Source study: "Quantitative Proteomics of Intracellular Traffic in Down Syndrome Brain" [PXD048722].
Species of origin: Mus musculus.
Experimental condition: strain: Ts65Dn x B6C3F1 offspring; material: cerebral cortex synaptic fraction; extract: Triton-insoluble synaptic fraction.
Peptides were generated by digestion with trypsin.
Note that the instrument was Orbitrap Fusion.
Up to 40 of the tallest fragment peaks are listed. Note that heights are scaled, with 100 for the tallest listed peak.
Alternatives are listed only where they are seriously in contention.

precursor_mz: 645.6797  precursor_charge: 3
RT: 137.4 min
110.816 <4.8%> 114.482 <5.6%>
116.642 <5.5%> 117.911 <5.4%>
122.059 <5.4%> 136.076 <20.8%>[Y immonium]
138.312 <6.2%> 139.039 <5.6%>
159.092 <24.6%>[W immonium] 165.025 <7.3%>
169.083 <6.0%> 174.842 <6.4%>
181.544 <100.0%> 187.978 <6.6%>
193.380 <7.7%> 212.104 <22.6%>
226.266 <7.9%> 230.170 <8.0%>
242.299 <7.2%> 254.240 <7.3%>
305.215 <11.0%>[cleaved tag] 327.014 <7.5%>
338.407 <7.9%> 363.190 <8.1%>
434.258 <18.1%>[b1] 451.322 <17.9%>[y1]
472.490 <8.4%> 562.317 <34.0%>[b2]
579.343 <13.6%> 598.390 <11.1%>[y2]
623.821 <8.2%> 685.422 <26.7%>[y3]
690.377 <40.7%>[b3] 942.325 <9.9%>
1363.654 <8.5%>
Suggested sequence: [TMTpro]-EQQPNYWSFK[TMTpro]
Reliability: very high, 99%
Mods: a TMTpro tag on the N-terminus and a TMTpro tag on K10 | Precursor mass error: -0.6 ppm | Share of listed intensity explained: 41% | Backbone bonds with an ion: 6 of 9 | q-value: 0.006 | Taxon: Mus musculus | Residues the ladder does not order: P4-W7